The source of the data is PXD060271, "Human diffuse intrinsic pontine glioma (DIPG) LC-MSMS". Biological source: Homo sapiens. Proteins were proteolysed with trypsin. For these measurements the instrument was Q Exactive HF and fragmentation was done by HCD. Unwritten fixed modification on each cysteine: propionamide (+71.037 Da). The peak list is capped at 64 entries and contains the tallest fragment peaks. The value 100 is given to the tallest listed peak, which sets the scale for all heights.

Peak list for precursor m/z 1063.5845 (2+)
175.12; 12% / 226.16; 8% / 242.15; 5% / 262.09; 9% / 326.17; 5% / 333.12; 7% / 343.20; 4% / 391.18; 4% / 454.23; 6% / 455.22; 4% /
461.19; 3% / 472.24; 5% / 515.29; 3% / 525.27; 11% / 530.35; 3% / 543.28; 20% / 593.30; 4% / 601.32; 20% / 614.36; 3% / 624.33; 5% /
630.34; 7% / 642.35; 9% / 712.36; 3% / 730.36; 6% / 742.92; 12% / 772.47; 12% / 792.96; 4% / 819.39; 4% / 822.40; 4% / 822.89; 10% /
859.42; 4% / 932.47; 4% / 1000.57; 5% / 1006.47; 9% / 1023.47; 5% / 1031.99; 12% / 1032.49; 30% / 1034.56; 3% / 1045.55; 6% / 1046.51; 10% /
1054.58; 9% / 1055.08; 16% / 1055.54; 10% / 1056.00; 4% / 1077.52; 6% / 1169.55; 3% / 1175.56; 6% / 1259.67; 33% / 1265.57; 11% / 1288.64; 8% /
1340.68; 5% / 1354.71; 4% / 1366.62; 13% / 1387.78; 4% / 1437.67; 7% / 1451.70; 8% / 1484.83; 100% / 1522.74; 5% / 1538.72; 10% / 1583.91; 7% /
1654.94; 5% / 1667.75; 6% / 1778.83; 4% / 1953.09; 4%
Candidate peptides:
* ETLQAVPKPGAFDLEQVKR	0.99
Elemental formula: C95H156N26O29 | Mass error: +0.6 ppm | Intensity explained: 53% | Bond coverage: 9 of 18 | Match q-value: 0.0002 | Protein: DNA-directed RNA polymerase, mitochondrial (POLRMT, O00411) | Protein positions: 1206-1224 | Neutral mass: 2125.154 Da | Order not fixed by the main ion series: E1-Q4, P9-A11, F12-D13, L14-E15, Q16-K18
Assignments:
- y1, 175.12
- internal PK, 226.16
- internal LQ, 242.15
- b3-H2O, 326.17
- internal TLQ, 343.20
- b4-H2O, 454.23
- b4, 472.24
- a5, 515.29
- b5-H2O, 525.27
- y4, 530.35
- b5, 543.28
- a6, 614.36
- b6-H2O, 624.33
- y11 2+, 630.34
- b6, 642.35
- y13 2+, 742.92
- y6, 772.47
- y8, 1034.56
- precursor-H2O 2+, 1054.58
- precursor-NH3 2+, 1055.08
- y11, 1259.67
- b13, 1354.71
- y12, 1387.78
- y13, 1484.83
- y14, 1583.91
- y15, 1654.94